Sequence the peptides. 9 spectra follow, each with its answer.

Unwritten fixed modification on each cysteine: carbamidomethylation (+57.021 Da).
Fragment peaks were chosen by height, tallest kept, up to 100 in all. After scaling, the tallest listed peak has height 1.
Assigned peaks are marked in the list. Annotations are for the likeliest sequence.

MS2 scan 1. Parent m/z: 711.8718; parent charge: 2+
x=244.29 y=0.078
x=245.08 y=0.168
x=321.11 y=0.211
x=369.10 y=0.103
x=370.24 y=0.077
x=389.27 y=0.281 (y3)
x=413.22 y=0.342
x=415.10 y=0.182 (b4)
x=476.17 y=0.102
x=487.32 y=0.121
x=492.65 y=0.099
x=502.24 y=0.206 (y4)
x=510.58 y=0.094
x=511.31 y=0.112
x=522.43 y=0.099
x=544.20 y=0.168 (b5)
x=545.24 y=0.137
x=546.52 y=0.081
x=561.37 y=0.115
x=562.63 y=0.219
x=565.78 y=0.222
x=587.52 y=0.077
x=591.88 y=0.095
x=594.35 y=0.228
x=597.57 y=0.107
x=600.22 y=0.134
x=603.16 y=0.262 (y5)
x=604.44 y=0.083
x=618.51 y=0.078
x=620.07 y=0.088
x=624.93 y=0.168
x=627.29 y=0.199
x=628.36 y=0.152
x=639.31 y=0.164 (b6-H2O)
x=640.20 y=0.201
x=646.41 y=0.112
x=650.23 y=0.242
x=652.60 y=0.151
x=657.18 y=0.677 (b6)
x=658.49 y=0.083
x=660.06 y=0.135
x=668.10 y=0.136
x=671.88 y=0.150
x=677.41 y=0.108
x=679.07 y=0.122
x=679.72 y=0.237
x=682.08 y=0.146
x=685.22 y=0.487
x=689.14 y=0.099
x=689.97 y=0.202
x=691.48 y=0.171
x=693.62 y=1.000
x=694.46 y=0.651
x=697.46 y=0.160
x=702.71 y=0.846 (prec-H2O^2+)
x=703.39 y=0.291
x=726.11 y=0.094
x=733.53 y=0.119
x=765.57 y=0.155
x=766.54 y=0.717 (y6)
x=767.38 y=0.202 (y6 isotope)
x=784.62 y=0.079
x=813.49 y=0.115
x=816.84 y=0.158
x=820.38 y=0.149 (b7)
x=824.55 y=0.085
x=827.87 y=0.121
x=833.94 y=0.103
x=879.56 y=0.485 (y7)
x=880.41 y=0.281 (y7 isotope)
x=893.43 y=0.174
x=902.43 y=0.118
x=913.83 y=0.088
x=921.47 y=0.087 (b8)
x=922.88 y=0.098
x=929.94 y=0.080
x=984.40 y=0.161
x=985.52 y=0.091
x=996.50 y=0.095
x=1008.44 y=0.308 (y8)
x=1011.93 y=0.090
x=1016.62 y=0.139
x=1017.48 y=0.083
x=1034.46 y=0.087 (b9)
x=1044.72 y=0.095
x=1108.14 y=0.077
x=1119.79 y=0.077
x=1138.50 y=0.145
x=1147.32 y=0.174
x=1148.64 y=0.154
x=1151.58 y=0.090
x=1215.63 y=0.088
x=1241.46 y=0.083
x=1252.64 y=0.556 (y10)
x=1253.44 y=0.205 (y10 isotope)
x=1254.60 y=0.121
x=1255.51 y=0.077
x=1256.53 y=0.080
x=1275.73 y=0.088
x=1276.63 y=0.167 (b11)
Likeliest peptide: AVDEEIYTLIEK - 99%
Cleavages seen: 8 of 11
Taxon: Ceratopteris richardii

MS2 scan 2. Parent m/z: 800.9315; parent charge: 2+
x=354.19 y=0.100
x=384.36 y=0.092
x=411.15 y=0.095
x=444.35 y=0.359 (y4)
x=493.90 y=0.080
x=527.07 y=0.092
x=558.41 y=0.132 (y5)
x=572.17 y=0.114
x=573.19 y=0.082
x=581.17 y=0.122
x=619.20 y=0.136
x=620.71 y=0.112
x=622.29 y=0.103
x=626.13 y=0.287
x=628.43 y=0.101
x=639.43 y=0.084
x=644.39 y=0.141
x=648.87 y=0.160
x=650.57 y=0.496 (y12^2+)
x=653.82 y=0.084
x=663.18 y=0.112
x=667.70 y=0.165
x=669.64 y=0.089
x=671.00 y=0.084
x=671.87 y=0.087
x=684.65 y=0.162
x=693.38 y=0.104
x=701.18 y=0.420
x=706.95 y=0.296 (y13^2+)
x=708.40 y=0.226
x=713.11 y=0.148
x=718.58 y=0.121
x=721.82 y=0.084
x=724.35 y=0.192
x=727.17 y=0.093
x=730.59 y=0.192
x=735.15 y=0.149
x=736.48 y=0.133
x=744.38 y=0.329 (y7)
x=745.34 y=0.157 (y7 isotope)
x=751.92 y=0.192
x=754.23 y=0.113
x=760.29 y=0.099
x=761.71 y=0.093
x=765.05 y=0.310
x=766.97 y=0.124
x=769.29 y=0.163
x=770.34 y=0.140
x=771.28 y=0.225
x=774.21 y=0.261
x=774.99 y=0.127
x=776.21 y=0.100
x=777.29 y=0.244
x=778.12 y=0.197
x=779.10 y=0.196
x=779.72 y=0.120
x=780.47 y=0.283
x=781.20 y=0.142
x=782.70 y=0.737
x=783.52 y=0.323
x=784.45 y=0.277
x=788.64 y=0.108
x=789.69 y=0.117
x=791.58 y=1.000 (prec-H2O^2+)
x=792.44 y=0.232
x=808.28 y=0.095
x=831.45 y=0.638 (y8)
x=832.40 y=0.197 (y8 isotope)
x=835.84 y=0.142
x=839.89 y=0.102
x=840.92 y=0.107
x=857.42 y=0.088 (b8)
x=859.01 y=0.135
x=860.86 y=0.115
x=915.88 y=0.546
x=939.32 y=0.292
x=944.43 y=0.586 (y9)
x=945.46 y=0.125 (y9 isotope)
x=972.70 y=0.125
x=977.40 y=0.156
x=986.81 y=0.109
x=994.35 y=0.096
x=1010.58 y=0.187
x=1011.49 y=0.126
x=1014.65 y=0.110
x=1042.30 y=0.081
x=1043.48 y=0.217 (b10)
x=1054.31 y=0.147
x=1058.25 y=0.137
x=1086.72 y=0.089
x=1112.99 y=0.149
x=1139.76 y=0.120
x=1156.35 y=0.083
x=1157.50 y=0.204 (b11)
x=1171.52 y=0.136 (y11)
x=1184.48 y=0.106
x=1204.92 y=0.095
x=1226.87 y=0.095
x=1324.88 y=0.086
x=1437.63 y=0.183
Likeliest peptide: STIQNLLSGENPSLK - 99%
Cleavages seen: 8 of 14
Taxon: Ceratopteris richardii

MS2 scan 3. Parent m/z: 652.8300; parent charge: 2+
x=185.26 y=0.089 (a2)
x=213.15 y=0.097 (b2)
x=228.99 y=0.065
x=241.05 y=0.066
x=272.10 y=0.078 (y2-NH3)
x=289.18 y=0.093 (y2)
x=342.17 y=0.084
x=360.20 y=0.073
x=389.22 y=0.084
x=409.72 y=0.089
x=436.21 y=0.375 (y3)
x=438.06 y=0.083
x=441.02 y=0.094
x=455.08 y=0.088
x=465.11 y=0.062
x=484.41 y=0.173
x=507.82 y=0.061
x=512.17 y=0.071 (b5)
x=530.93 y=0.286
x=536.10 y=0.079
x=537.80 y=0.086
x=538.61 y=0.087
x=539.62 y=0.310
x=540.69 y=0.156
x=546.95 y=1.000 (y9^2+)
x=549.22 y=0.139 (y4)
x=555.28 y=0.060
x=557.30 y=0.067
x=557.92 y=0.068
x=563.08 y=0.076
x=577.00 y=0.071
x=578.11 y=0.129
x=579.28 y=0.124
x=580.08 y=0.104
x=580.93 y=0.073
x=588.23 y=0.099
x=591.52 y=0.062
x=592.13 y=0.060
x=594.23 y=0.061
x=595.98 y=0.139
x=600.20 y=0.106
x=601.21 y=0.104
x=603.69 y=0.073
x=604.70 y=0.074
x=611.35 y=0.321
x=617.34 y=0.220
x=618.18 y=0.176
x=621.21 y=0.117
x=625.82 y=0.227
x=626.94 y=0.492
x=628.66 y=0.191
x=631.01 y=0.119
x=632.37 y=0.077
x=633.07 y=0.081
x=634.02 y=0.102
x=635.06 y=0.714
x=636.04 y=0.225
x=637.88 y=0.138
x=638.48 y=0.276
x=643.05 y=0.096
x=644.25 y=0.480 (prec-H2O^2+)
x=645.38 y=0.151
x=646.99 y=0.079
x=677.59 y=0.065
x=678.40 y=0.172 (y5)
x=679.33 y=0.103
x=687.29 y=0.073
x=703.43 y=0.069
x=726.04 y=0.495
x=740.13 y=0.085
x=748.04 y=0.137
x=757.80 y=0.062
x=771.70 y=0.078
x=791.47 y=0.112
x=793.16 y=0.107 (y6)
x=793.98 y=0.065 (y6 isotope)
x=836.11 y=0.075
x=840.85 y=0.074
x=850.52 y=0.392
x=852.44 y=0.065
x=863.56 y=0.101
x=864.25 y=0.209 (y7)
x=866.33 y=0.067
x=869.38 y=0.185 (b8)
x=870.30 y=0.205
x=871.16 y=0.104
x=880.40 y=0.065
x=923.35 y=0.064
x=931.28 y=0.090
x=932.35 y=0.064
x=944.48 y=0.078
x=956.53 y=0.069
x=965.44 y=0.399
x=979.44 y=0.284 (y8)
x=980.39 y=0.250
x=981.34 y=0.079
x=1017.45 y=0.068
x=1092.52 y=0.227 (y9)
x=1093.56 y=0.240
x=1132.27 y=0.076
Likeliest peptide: VLIDADEIM[+15.9949]NR - 99%
Cleavages seen: 8 of 10
Taxon: Ceratopteris richardii

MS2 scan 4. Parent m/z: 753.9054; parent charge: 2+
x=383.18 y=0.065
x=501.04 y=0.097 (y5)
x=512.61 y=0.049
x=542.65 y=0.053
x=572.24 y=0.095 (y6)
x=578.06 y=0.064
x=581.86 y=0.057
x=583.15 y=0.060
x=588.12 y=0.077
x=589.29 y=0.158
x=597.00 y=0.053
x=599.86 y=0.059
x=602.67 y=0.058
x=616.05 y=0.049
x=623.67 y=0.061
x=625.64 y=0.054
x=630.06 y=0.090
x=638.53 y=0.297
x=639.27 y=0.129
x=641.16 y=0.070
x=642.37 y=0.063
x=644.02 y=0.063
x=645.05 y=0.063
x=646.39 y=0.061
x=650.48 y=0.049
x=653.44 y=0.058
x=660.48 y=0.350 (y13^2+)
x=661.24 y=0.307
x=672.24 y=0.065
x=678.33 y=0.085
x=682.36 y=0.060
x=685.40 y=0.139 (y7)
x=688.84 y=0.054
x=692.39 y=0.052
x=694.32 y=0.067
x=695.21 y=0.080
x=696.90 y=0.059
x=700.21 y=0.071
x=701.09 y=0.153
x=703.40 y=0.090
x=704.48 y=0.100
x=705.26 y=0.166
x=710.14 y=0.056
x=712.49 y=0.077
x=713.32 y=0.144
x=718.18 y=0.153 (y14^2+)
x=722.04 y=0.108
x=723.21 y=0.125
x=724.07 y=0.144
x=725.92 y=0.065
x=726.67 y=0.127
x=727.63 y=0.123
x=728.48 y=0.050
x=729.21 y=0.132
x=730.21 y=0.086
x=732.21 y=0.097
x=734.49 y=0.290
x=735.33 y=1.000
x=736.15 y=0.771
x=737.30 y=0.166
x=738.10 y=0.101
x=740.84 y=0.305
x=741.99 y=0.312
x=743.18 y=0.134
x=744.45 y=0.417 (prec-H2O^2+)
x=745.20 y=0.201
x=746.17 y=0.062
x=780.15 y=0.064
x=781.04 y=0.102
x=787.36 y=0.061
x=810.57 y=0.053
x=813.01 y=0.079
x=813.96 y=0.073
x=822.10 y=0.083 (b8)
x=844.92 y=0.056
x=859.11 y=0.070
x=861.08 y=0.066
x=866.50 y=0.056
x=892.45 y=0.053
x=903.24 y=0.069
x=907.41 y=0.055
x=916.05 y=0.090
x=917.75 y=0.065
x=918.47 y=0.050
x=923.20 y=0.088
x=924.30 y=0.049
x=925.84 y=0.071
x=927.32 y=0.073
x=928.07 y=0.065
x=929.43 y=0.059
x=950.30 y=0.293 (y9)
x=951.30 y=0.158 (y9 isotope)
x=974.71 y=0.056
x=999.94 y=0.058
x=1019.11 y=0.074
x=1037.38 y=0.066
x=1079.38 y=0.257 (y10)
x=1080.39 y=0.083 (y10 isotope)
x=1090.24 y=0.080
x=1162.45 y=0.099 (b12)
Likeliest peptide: ADAAVEHQLAGVGLR - 90%
Cleavages seen: 8 of 14
Taxon: Ceratopteris richardii

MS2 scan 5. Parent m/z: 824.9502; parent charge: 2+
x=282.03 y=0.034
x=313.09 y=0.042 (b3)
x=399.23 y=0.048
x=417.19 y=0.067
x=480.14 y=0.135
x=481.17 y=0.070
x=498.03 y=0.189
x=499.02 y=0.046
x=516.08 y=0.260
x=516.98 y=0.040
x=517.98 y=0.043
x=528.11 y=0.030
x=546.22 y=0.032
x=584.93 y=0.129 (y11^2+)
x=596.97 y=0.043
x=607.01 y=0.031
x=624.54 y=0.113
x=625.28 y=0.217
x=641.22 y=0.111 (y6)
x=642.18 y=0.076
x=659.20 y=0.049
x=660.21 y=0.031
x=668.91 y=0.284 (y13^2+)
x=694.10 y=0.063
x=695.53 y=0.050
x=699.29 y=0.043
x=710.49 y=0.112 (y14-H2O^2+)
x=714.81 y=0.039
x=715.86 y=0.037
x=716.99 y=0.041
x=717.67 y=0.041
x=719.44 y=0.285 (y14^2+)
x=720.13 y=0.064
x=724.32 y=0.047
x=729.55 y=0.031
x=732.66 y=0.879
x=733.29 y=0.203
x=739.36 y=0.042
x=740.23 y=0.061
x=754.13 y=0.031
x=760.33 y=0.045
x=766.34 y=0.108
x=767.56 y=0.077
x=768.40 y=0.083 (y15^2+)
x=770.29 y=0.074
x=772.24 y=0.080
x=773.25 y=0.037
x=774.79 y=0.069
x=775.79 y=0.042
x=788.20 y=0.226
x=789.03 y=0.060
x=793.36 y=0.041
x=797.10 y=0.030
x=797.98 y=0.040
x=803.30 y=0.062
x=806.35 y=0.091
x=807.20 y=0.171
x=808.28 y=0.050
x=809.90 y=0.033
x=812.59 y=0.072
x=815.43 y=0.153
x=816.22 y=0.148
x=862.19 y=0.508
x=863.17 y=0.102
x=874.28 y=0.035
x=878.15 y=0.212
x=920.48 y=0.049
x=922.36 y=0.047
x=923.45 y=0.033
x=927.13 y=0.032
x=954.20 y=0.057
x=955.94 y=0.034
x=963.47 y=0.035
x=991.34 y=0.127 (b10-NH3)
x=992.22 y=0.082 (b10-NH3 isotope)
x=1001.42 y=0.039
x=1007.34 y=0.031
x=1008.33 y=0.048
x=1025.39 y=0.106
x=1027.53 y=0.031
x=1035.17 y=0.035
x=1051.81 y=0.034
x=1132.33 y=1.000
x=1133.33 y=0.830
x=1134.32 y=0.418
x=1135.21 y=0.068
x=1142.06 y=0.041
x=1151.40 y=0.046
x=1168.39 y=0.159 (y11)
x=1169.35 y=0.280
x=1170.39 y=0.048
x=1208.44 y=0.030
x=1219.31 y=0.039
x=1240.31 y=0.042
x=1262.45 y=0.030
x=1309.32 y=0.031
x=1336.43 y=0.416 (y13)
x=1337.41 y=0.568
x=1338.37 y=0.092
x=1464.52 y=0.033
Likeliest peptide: NPTPAPTESLPLLNGK - 90%
Cleavages seen: 5 of 15
Taxon: Ceratopteris richardii

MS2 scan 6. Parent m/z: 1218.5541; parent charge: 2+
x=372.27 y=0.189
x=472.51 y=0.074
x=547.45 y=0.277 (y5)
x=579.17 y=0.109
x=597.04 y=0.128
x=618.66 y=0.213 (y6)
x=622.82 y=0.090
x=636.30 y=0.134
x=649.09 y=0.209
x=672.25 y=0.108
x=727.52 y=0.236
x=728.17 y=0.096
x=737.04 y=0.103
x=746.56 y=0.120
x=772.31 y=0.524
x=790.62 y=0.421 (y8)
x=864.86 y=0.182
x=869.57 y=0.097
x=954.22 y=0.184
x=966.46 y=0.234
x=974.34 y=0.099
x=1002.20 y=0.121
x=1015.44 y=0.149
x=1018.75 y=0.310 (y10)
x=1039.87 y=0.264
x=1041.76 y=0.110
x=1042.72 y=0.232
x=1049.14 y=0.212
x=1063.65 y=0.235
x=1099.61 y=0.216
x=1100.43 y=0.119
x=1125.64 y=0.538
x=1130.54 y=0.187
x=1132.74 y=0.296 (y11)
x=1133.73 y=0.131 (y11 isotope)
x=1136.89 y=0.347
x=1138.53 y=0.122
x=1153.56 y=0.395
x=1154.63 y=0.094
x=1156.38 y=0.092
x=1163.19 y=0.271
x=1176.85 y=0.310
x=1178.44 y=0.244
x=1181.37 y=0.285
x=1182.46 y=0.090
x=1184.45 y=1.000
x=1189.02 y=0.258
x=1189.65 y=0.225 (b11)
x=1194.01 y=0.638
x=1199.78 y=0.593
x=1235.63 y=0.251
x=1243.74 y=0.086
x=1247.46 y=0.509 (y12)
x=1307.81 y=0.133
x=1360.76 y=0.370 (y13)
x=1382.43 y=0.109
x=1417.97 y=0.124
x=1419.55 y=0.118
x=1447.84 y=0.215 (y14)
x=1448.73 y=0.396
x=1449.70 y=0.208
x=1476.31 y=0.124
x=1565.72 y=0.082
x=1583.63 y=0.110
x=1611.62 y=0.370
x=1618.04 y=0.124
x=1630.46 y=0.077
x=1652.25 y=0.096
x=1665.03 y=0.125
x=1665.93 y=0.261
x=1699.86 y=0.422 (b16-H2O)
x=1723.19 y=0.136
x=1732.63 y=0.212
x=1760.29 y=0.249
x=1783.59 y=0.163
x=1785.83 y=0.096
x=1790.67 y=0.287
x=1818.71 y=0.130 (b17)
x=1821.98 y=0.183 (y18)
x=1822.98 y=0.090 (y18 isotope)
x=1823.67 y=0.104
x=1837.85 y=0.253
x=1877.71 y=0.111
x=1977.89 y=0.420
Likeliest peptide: ENENQSADTSLDNEVATASEIAK - 90%
Cleavages seen: 9 of 22
Taxon: Ceratopteris richardii

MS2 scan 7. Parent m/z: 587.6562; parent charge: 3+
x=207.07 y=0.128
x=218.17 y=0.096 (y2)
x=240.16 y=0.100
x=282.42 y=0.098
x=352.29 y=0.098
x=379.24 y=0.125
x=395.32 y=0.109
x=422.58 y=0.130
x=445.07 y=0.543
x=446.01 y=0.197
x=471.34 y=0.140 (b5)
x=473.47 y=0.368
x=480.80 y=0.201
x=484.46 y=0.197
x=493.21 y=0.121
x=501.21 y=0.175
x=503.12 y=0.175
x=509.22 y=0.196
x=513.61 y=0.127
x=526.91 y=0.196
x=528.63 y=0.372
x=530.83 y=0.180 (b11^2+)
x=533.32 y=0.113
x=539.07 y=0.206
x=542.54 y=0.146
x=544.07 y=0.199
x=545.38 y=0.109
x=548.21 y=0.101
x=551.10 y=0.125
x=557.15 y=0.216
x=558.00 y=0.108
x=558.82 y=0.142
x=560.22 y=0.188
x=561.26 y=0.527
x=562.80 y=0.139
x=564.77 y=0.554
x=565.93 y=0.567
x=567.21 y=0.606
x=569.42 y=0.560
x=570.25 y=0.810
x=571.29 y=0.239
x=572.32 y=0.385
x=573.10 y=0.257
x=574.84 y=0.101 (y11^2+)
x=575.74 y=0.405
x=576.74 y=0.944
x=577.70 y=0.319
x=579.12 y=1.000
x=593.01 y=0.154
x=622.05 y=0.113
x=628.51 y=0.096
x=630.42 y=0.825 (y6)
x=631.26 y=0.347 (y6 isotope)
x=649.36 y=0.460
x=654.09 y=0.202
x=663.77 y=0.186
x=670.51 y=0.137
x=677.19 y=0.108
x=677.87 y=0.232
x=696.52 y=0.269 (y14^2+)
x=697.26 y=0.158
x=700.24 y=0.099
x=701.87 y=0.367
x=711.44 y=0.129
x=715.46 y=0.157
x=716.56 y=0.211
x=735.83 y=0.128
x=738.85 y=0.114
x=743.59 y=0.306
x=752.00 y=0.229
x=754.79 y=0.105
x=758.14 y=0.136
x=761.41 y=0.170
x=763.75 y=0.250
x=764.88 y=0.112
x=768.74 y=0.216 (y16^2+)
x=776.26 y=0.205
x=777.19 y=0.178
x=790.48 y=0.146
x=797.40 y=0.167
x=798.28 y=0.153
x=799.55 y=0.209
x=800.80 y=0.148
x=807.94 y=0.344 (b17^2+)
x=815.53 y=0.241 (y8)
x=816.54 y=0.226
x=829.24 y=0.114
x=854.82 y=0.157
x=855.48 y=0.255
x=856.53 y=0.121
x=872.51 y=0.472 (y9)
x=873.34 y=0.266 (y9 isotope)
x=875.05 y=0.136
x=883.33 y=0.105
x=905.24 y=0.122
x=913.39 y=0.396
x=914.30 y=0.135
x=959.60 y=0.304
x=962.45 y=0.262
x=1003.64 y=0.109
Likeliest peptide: KPSGTAAYLGNAADLLAK - 99%
Cleavages seen: 10 of 17

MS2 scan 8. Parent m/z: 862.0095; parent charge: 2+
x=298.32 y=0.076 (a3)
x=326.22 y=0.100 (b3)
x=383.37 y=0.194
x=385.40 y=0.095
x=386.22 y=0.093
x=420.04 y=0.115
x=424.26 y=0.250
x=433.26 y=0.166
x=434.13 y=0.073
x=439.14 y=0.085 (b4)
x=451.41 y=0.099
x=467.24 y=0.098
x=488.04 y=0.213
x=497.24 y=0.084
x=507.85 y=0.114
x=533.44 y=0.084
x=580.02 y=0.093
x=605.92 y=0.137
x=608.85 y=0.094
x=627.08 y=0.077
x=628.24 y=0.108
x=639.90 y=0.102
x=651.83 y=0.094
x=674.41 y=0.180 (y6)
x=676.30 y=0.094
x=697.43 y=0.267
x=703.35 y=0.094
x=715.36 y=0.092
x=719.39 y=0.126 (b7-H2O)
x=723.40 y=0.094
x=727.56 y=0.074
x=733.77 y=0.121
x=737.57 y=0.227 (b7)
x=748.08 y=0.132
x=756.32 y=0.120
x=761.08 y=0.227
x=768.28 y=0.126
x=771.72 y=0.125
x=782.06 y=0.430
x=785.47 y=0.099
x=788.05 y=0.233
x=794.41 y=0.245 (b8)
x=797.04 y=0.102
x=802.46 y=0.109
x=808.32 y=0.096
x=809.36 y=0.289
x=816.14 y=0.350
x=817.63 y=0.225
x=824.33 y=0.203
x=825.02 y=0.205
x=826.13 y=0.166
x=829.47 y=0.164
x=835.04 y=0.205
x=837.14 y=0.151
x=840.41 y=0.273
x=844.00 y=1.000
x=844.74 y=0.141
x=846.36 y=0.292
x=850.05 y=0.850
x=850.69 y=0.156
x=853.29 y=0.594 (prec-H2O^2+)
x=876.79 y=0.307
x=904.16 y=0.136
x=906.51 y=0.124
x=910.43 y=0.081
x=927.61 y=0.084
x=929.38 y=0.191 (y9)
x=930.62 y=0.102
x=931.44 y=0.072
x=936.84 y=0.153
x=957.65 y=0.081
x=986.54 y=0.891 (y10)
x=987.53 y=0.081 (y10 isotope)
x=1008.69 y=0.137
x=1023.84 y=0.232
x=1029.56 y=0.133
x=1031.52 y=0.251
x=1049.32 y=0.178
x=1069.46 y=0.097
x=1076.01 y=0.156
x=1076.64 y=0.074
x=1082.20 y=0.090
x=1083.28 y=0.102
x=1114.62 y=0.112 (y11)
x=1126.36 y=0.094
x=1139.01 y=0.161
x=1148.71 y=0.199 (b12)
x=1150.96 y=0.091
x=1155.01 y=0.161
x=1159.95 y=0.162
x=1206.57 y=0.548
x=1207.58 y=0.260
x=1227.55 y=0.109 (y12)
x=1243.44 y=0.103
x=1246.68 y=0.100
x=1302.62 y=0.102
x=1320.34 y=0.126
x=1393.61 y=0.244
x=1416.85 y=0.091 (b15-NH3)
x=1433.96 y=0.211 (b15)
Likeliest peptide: VLLIGLQGPASVVSVDR - 99%
Cleavages seen: 9 of 16

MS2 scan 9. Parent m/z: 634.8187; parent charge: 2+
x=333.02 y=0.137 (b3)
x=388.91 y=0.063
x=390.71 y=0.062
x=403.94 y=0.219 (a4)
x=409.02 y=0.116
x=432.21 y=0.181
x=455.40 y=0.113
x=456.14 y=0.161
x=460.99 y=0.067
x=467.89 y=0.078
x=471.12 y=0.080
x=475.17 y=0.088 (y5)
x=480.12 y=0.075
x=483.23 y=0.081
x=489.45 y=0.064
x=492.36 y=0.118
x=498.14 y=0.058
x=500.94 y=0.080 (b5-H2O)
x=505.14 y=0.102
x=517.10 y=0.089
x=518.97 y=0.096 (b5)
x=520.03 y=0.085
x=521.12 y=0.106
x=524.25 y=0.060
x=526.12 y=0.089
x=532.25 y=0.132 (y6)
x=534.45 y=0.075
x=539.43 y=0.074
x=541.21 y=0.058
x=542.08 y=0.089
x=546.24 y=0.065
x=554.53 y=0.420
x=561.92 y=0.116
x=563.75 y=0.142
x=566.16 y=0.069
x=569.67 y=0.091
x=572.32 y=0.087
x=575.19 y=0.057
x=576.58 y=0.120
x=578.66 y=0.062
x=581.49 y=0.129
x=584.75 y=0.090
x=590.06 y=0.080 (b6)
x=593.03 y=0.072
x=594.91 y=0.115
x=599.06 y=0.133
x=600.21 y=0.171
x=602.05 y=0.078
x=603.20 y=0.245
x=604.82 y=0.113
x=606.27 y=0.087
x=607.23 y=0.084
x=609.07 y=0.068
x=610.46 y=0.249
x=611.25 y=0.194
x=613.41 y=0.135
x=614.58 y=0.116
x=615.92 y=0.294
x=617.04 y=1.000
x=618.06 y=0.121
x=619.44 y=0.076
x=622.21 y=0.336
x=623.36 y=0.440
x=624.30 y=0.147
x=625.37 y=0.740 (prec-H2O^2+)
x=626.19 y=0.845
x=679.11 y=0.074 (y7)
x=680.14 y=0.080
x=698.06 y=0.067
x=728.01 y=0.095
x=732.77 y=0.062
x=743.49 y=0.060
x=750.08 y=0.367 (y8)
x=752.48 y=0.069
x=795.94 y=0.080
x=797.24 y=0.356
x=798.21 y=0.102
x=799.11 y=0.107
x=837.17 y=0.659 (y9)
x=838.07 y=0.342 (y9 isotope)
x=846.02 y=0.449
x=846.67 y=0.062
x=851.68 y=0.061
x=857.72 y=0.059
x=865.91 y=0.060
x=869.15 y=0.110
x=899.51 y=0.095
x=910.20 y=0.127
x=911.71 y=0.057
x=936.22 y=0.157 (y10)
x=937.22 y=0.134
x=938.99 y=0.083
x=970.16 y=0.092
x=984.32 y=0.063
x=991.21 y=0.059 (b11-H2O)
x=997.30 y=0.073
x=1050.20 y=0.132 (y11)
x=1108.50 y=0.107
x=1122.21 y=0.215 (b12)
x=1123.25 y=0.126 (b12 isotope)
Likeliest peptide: AFNVSAM[+15.9949]GGSAIK - 99%
Cleavages seen: 8 of 12

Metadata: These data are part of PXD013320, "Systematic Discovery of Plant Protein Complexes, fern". The sample analysed here came from Ceratopteris richardii. Proteins were proteolysed with trypsin. Instrument for these spectra: Orbitrap Fusion. Fragment masses are of low resolution, good to about 0.5 m/z.